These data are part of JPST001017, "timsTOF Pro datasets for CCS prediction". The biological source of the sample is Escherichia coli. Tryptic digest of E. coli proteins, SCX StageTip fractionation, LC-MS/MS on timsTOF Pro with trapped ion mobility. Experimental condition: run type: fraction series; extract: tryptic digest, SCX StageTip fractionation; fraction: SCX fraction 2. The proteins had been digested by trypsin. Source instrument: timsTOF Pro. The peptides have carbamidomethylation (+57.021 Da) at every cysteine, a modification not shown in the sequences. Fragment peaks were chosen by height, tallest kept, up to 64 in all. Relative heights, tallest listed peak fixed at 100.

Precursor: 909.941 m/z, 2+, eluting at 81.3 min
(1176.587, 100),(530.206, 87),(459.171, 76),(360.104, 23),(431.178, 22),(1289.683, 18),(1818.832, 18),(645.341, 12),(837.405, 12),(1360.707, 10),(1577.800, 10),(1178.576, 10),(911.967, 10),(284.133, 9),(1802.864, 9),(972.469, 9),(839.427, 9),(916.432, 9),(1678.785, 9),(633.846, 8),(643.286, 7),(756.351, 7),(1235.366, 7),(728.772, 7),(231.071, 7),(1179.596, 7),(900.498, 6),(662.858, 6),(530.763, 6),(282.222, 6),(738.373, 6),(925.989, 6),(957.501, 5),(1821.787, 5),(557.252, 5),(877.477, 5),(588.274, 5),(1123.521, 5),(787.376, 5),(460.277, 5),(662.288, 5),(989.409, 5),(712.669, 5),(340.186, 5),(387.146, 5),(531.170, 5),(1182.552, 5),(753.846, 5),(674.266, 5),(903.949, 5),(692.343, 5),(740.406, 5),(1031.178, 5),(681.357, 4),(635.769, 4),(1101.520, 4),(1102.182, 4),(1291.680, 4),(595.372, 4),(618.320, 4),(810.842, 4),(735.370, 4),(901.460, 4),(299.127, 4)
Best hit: [Acetyl]-SDDVALPLEFTDAAANK
Estimated probability: 0.90
Molecular formula: C79H123N19O30
Monoisotopic mass: 1817.8683 Da
Backbone bonds with an ion: 5 of 16
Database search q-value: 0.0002
Protein: Iron-sulfur cluster insertion protein ErpA (erpA, P0ACC5)
Order taken from the database: S1-D3, P7-E9, F10-K17
Peak annotations: internal PLE at 340.186, b3 at 360.104, a4 at 431.178, b4 at 459.171, b5 at 530.206, b6 at 643.286, y12^2+ at 645.341, y8 at 837.405, y11 at 1176.587, y12 at 1289.683, y13 at 1360.707